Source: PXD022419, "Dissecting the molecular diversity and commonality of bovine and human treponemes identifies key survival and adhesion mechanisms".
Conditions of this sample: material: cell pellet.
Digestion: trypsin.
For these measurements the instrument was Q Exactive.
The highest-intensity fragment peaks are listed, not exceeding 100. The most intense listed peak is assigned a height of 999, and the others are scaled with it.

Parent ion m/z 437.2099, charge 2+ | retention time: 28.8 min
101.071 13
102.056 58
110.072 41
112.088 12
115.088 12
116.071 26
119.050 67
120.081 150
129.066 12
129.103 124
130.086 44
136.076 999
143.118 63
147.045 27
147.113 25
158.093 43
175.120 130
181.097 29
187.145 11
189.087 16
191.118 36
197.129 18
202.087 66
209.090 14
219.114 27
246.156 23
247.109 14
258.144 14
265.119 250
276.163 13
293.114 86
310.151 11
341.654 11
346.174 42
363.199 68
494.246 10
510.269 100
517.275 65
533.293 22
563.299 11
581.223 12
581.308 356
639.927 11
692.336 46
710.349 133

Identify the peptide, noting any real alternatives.
YEAFSTR
Certainty: confident
Not ruled out: none

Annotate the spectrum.
102.056 is immonium E; 112.088 is immonium R-17; 120.081 is immonium F; 136.076 is immonium Y; 158.093 is y1-17; 175.120 is y1; 189.087 is internal-ST; 191.118 is internal-AF-28; 219.114 is internal-AF; 265.119 is a2; 293.114 is b2; 346.174 is y3-17; 363.199 is y3; 510.269 is y4; 563.299 is y5-18; 581.308 is y5; 692.336 is y6-18; 710.349 is y6

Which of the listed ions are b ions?
b2.

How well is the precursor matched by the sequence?
Against the calculated m/z of 437.2087, the error is +2.8 ppm.